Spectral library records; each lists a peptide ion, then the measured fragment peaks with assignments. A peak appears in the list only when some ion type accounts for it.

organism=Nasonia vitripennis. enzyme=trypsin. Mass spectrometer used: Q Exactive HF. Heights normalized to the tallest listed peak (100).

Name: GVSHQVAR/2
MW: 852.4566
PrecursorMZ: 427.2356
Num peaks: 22
72.0816 17 immonium V
110.0715 34 immonium H
129.1024 100 a2
129.1134 4 immonium R
157.0969 19 b2
175.1193 22 y1
197.1032 8 SH-CO internal
207.0875 3 SH-H2O internal
225.0982 18 SH internal
244.1284 2 b3
246.1549 4 y2
266.1257 2 HQ internal
305.6748 39 y5^2
340.6787 4 y6-NH3^2
345.2236 15 y3
349.1906 47 y6^2
363.1779 2 b4-H2O
418.2316 3 prec-H2O^2
418.7260 7 prec-NH3^2
473.2828 44 y4
610.3407 8 y5
697.3722 17 y6
ID confidence: secure

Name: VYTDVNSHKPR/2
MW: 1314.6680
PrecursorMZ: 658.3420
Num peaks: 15
136.0755 70 immonium Y
175.1198 16 y1
235.1443 100 a2
263.1377 46 b2
272.1712 60 y2
476.7471 12 y8^2
527.2752 60 y9^2
608.8046 44 y10^2
624.3547 13 y5
649.3354 15 prec-H2O^2
649.8396 34 prec-NH3^2
738.3951 54 y6
837.4567 14 y7
952.4966 23 y8
1053.5410 87 y9
ID confidence: secure

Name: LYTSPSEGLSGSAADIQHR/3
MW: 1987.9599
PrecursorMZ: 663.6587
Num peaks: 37
157.0967 8 SP-CO internal
175.1186 16 y1
185.0916 10 SP internal
249.1592 100 a2
265.1175 6 YT internal
277.1542 41 b2
296.1220 7 PSE-H2O internal
312.1773 15 y2
314.1331 7 PSE internal
360.1895 8 b3-H2O
371.1543 8 PSEG internal
378.1999 8 b3
440.2345 14 y3
447.2217 7 b4-H2O
484.2350 7 PSEGL internal
521.2559 8 y10^2
571.2664 7 PSEGLS internal
606.3014 5 y12^2
668.3456 24 y5
670.8262 8 y13^2
714.3460 10 y14^2
739.3840 32 y6
753.8641 9 y15-H2O^2
754.3652 15 y15-NH3^2
762.8718 71 y15^2
806.3815 13 y16^2
806.8864 16 y16^2 isotope
810.4182 21 y7
817.3680 7 b8-H2O
856.9126 16 y17^2
897.4493 16 y8
954.4734 39 y9
1041.5044 65 y10
1154.5817 11 y11
1211.6100 24 y12
1340.6508 5 y13
1427.6711 6 y14
ID confidence: secure

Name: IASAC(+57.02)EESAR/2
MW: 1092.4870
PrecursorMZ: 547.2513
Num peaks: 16
84.0450 7 immonium E-H2O
86.0969 100 immonium L/I
131.0814 7 AS-CO internal
157.1337 52 a2
159.0759 8 AS internal
175.1185 17 y1
185.1282 50 b2
272.1602 5 b3
333.1891 6 y3
376.1537 9 y6^2
462.2317 8 y4
591.2696 26 y5
751.3032 41 y6
822.3366 24 y7
909.3721 60 y8
980.3974 26 y9
ID confidence: secure